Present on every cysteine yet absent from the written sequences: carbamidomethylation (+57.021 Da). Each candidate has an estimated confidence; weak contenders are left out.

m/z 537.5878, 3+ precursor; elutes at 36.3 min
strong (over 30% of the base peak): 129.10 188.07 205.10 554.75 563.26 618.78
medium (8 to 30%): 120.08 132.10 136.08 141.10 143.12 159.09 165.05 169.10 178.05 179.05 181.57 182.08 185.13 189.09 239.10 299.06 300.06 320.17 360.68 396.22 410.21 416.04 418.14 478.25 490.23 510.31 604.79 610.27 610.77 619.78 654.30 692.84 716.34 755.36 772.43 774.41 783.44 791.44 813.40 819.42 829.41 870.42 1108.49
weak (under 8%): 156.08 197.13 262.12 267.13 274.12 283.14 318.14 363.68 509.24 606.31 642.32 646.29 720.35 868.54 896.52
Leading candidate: RSPHQNVCEQAVW (confidence 99%)
Mods: only the fixed ones | Elemental formula: C68H103N23O21S | Monoisotopic mass: 1609.7420 Da | Intensity explained: 32% | Cleavages seen: 9 of 12 | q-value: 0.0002 | Protein: Importin subunit alpha-4 (KPNA3, O00505) | Protein positions: 167-179 | Organism: Homo sapiens | Observed mass: 1609.742 Da | Residues the ladder does not order: R1-H4
Marked peaks:
159.09 → immonium W
205.10 → y(1)
360.68 → b(6)^2
410.21 → b(7)^2
418.14 → internal CEQ
478.25 → b(4)
490.23 → b(8)^2
554.75 → b(9)^2
606.31 → b(5)
610.27 → b(10)-NH3^2
610.77 → b(10)-NH3^2 isotope
618.78 → b(10)^2
654.30 → b(11)^2
720.35 → b(6)
819.42 → b(7)
1108.49 → b(9)

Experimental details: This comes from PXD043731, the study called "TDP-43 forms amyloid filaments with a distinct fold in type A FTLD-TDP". Sample species: Homo sapiens. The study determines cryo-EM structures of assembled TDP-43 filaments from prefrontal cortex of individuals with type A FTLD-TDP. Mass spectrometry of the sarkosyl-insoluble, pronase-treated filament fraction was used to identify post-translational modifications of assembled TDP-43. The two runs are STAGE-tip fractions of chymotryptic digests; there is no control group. Sarkosyl-insoluble, pronase-treated TDP-43 filaments dissolved in HFIP, reduced, alkylated, chymotrypsin-digested, STAGE-tip fractionated; nanoLC C18 (HSS T3) on Orbitrap Eclipse, DDA HCD MS2. Protein cleavage by chymotrypsin. MS instrument: Orbitrap Eclipse | fragmentation: HCD.